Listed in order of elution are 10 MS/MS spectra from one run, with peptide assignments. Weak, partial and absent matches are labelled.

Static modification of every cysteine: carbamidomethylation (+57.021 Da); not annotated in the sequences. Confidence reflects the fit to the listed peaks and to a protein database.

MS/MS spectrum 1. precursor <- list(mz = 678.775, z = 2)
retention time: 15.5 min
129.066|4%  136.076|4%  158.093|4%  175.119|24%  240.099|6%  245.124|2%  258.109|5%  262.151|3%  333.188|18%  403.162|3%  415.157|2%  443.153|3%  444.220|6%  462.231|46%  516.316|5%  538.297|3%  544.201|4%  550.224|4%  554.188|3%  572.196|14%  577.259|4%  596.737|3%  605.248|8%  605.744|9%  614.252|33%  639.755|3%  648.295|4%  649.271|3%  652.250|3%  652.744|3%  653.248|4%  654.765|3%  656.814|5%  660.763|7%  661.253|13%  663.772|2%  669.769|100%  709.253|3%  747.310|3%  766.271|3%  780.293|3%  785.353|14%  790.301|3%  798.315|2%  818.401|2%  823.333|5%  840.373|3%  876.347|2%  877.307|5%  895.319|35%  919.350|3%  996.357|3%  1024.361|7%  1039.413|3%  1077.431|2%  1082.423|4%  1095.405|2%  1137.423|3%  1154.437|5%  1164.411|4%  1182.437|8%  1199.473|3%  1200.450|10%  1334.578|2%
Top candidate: no confident match

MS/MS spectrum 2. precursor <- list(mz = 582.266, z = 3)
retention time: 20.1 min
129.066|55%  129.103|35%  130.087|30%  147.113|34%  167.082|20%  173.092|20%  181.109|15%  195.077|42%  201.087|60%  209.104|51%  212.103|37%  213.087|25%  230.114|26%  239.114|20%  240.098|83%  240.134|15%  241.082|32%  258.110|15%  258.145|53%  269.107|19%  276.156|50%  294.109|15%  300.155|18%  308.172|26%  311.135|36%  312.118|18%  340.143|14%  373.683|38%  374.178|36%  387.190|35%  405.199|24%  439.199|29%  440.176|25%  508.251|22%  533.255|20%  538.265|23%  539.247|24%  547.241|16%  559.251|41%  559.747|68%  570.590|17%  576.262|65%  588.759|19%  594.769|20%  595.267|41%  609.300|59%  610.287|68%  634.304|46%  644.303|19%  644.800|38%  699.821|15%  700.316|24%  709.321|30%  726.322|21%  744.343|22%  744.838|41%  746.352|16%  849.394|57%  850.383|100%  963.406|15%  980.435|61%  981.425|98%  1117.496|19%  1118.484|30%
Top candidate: QQAEVAHMSQ[Deamidated]TQEEK
Est. probability: 0.95
Calculated monoisotopic mass: 1743.7734 Da
Assigned peaks:
y1-H2O 129.103
y1-NH3 130.087
y1 147.113
internal AE-CO 173.092
internal AH-CO 181.109
internal AE 201.087
internal AH 209.104
internal TQ-H2O 212.103
internal TQ 230.114
b2-H2O 239.114
b2-NH3 240.098
internal QE 258.110
y2-H2O 258.145
internal HM 269.107
y2 276.156
internal AEV 300.155
internal VAH 308.172
b3-NH3 311.135
internal AHM 340.143
b7-H2O++ 373.683
b7-NH3++ 374.178
y3-H2O 387.190
y3 405.199
b4-H2O 439.199
b4-NH3 440.176
y4 533.255
b5-H2O 538.265
b5-NH3 539.247
b10-H2O++ 547.241
y9++ 559.747
p-H2O+++ 576.262
y10++ 595.267
b6-H2O 609.300
b6-NH3 610.287
y5 634.304
y11++ 644.800
y12-H2O++ 700.316
y12++ 709.321
b13-H2O++ 726.322
y13++ 744.838
b7-H2O 746.352
y7 850.383
y8-H2O 963.406
y8 981.425
y9 1118.484

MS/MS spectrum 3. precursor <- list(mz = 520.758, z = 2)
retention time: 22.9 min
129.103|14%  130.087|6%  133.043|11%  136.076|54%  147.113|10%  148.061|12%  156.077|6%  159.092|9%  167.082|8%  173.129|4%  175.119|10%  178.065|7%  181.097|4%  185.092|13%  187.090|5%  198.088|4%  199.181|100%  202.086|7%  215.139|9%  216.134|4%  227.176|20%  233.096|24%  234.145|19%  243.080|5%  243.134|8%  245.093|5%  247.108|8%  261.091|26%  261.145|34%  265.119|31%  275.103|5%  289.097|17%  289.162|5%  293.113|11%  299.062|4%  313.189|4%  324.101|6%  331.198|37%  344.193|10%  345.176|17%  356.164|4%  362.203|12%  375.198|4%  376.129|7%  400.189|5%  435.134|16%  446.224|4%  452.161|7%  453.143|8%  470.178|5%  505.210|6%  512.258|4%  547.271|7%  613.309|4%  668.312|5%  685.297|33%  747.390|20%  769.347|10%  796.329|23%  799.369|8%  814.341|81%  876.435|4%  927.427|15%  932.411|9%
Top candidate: LIQ[Deamidated]YCQSK
Est. probability: 0.99
Calculated monoisotopic mass: 1039.5008 Da
Assigned peaks:
y1-H2O 129.103
y1-NH3 130.087
imm(C(cam)) 133.043
imm(Y) 136.076
y1 147.113
a2 199.181
internal IQ[Deamidated]-CO 215.139
y2-H2O 216.134
b2 227.176
y2 234.145
internal IQ[Deamidated] 243.134
internal Q[Deamidated]Y-CO 265.119
internal CQ 289.097
internal Q[Deamidated]Y 293.113
internal YC 324.101
y3-H2O 344.193
y3-NH3 345.176
y3 362.203
internal CQS 376.129
internal YCQ 452.161
internal Q[Deamidated]YC 453.143
y4-NH3 505.210
y5 685.297
y6-H2O 796.329
y6 814.341
y7 927.427

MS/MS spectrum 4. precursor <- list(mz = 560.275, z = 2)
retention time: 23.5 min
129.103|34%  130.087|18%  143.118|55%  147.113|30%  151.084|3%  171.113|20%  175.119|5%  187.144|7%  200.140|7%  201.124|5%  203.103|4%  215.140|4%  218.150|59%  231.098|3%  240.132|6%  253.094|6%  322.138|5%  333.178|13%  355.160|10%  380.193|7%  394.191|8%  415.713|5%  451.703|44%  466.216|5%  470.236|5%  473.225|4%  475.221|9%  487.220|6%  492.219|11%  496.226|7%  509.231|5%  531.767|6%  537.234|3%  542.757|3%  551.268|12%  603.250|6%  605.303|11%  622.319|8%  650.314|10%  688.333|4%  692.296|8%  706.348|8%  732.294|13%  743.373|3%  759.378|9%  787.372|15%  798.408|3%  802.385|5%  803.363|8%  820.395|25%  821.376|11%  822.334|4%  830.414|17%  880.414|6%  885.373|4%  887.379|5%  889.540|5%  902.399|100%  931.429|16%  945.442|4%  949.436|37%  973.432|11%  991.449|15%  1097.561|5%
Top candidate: GLENTLHDAK + a sodium ion in place of a proton (+21.982 Da) (site open)
Est. probability: 0.90
Assigned peaks:
y1-H2O 129.103
y1-NH3 130.087
a2 143.118
y1 147.113
b2 171.113
internal TL-CO 187.144
y2-H2O 200.140
y2-NH3 201.124
internal TL 215.140
y2 218.150
internal HD 253.094
b3 322.138
y3 333.178
b7++ 394.191
b8++ 451.703
y8-H2O++ 466.216
y4 470.236
y8++ 475.221
b9++ 487.220
a5 509.231
y9++ 531.767
b5 537.234
p-H2O++ 551.268
a6 622.319
b6 650.314
a7 759.378
b7 787.372
y7 798.408
b8-NH3 885.373
b8 902.399
y8-H2O 931.429
a9 945.442
y8 949.436
b9 973.432

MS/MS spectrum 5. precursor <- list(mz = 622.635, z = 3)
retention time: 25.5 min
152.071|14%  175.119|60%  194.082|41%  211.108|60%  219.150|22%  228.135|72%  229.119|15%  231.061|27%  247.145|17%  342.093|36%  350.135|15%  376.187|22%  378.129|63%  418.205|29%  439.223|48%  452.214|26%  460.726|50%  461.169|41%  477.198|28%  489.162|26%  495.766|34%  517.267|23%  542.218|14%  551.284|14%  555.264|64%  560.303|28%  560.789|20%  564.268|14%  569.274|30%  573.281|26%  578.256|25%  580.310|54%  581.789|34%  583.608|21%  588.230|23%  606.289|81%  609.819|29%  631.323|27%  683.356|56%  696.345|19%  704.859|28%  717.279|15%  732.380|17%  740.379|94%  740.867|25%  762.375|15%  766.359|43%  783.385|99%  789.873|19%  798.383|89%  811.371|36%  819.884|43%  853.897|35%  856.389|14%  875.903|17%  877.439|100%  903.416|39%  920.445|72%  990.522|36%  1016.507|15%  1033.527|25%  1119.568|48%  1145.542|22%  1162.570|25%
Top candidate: VQDDFVEIHGK[Carbamyl]HNER
Est. probability: 0.80
Close rivals: another sequence or form [0.20]
Assigned peaks:
y1 175.119
b2-NH3 211.108
internal FV-CO 219.150
b2 228.135
internal VE 229.119
internal DD 231.061
internal FV 247.145
internal FVE 376.187
internal DDF 378.129
y3 418.205
y7-NH3++ 452.214
y7++ 460.726
internal DDFV 477.198
y8++ 517.267
y4 555.264
y9-NH3++ 573.281
y9++ 581.789
b5-NH3 588.230
y10++ 631.323
y11-NH3++ 696.345
y11++ 704.859
y12++ 762.375
y6-NH3 766.359
y6 783.385
y13-NH3++ 811.371
y13++ 819.884
y7-NH3 903.416
y7 920.445
y8-NH3 1016.507
y8 1033.527
y9-NH3 1145.542
y9 1162.570

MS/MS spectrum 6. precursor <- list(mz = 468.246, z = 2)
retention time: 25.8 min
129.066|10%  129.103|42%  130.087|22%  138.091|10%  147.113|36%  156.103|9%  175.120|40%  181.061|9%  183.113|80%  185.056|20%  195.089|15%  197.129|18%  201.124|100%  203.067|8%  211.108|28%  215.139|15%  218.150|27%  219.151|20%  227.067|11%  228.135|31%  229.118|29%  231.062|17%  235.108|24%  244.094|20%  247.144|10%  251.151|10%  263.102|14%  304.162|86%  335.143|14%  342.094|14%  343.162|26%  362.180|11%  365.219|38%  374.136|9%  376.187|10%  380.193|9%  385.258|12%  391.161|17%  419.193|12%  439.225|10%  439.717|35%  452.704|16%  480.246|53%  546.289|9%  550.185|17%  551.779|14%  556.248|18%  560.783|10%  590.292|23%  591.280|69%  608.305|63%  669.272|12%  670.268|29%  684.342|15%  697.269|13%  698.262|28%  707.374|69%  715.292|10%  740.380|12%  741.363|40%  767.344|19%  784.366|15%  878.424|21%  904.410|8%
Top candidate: EVVQN[Deamidated]FAK
Est. probability: 0.99
Calculated monoisotopic mass: 934.4760 Da
Assigned peaks:
y1-H2O 129.103
y1-NH3 130.087
y1 147.113
a2 201.124
b2-H2O 211.108
y2 218.150
b2 229.118
internal VQN[Deamidated] 343.162
y3 365.219
internal QN[Deamidated]F 391.161
y4 480.246
y5-NH3 591.280
y5 608.305
y6 707.374

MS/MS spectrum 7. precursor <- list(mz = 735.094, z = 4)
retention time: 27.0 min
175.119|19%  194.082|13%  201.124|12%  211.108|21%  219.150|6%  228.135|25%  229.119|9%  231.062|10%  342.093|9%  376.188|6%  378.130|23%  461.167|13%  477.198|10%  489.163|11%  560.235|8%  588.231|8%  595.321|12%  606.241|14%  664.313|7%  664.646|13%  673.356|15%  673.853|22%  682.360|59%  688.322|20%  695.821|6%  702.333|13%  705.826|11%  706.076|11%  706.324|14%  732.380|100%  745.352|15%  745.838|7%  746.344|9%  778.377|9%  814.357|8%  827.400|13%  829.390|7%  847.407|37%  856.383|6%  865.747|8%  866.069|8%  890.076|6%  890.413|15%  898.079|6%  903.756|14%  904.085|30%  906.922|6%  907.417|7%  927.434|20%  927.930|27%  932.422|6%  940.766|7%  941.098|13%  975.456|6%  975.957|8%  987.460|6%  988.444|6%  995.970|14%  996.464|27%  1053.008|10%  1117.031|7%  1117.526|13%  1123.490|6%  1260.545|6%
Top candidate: VQDDFVEIHGK[Carbamyl]HNERQDDHGYISR
Est. probability: 0.85
Close rivals: another sequence or form [0.15]
Calculated monoisotopic mass: 2936.3550 Da
Assigned peaks:
y1 175.119
internal IS 201.124
b2-NH3 211.108
b2 228.135
internal VE 229.119
internal DD 231.062
internal FVE 376.188
internal DDF 378.130
internal DDFV 477.198
b5-NH3 588.231
y5 595.321
y16+++ 664.646
y11++ 688.322
y17+++ 702.333
y6 732.380
y19+++ 778.377
y20+++ 827.400
y7-H2O 829.390
y7 847.407
y21+++ 865.747
y14-H2O++ 890.413
y22+++ 904.085
y15++ 927.930
y16-H2O++ 987.460
y16++ 996.464
y17++ 1053.008
y18++ 1117.526

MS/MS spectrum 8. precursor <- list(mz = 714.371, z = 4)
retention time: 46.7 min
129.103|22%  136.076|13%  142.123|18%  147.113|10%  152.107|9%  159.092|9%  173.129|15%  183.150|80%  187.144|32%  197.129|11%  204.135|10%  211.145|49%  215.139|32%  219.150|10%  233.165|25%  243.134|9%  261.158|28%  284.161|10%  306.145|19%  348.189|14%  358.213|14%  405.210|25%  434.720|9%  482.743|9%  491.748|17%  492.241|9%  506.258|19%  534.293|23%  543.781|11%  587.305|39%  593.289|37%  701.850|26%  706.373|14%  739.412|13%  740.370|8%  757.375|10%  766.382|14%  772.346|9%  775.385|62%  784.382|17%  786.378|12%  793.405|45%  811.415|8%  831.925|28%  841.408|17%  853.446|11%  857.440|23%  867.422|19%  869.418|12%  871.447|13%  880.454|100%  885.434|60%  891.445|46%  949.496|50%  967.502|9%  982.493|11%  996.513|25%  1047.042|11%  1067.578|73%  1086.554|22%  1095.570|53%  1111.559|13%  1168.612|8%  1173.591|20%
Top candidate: LTSAFIETPIPLFTQSHGVSLSTGSGGK with a sodium ion in place of a proton (+21.982 Da); the site is not settled
Est. probability: 0.90
Assigned peaks:
y1-H2O 129.103
y1 147.113
internal PI-CO 183.150
a2 187.144
b2-H2O 197.129
y2 204.135
internal PI 211.145
b2 215.139
y3 261.158
b3-H2O 284.161
internal SAF 306.145
y4 348.189
internal PLF 358.213
y5 405.210
y6 506.258
y12++ 543.781
y7 593.289
y15++ 701.850
y8 706.373
b7-H2O 766.382
y16++ 775.385
b7 784.382
y9 793.405
y17++ 831.925
a8 857.440
b8-H2O 867.422
y18-H2O++ 871.447
y18++ 880.454
b8 885.434
y11 949.496
b9 982.493
a10 1067.578
y12 1086.554
b10 1095.570
y22++ 1111.559
y13 1173.591

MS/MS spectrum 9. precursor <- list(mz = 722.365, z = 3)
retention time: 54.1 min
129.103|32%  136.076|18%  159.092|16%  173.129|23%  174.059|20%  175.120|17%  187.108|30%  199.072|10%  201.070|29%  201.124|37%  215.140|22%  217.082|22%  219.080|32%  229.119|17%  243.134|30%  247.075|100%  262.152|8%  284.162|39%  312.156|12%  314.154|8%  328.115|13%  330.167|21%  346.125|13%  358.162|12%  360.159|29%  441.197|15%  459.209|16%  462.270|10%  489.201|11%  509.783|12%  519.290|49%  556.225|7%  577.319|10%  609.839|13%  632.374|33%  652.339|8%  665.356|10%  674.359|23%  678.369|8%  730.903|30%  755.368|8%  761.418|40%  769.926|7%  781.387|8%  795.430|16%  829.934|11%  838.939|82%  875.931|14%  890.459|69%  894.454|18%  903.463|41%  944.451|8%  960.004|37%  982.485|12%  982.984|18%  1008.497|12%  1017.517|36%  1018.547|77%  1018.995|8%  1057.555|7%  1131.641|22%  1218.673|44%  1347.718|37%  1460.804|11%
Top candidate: MDLESQ[Deamidated]IESLKEELGSLSR
Est. probability: 0.90
Calculated monoisotopic mass: 2164.0569 Da
Assigned peaks:
internal SL-CO 173.129
y1 175.120
internal ES-H2O 199.072
internal SL 201.124
internal LE-CO 215.140
internal ES 217.082
a2 219.080
internal DL 229.119
internal LE 243.134
b2 247.075
y2 262.152
internal LES-H2O 312.156
internal ESQ[Deamidated]-H2O 328.115
internal LES 330.167
internal ESQ[Deamidated] 346.125
internal DLE 358.162
b3 360.159
internal LESQ[Deamidated] 459.209
y4 462.270
b4 489.201
y9++ 509.783
y5 519.290
y11++ 609.839
y6 632.374
y12-H2O++ 665.356
y12++ 674.359
y13++ 730.903
y7 761.418
y14++ 795.430
y15-H2O++ 829.934
y15++ 838.939
y8 890.459
y16-H2O++ 894.454
y16++ 903.463
y17++ 960.004
y18++ 1017.517
y9 1018.547
y10 1131.641
y11 1218.673
y12 1347.718
y13 1460.804

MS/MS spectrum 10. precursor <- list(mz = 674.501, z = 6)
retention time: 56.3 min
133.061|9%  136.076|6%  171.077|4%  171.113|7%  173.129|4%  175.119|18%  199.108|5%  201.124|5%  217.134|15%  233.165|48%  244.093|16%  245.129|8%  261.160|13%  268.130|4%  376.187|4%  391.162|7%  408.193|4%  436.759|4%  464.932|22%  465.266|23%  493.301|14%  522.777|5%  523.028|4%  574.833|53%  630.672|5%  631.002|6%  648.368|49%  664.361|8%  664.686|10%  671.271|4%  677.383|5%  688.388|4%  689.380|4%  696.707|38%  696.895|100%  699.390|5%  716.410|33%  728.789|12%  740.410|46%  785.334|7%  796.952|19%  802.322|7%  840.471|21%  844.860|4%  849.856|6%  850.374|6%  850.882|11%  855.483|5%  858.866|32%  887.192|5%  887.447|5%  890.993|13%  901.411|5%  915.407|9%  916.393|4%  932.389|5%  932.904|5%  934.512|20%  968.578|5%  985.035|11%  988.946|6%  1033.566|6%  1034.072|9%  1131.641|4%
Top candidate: LFDQFFGEHLLESDLFPTSTSLSPFYLRPPSFLR with a calcium ion in place of two protons (+37.947 Da) (unlocalised)
Est. probability: 0.90
Assigned peaks:
imm(Y) 136.076
internal PT-CO 171.113
internal SL-CO 173.129
y1 175.119
internal PT 199.108
internal SL 201.124
internal FP-CO 217.134
a2 233.165
internal DQ 244.093
internal FP 245.129
b2 261.160
b3 376.187
internal FDQ 391.162
internal PFY 408.193
y7++ 436.759
y11+++ 464.932
y11+++ isotope 465.266
y8++ 493.301
y9++ 574.833
y10++ 648.368
y11-NH3++ 688.388
y18+++ 689.380
y11++ 696.895
y6-NH3 699.390
y6 716.410
y12++ 740.410
y13++ 796.952
y14++ 840.471
b14-H2O++ 849.856
y7-NH3 855.483
b14++ 858.866
y15++ 890.993
b15++ 915.407
y16++ 934.512
y8-NH3 968.578
y17++ 985.035
b16++ 988.946
y18++ 1033.566
y18++ isotope 1034.072
y9-NH3 1131.641

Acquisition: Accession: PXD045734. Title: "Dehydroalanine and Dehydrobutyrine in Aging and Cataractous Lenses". Sample organism: Homo sapiens. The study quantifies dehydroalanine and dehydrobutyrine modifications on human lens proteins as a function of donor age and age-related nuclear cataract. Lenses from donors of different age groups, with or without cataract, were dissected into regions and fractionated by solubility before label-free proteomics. Lens regions homogenized and split into water-soluble, urea-soluble and urea-insoluble fractions; reduced, alkylated, trypsin-digested, STAGE-tip cleaned; nanoLC C18 90-min gradient, Q Exactive Plus, data-dependent HCD MS/MS. Sample conditions: material: lens fiber cells; extract: urea-soluble fraction. For digestion, trypsin was used. For these spectra the fragmentation method was HCD.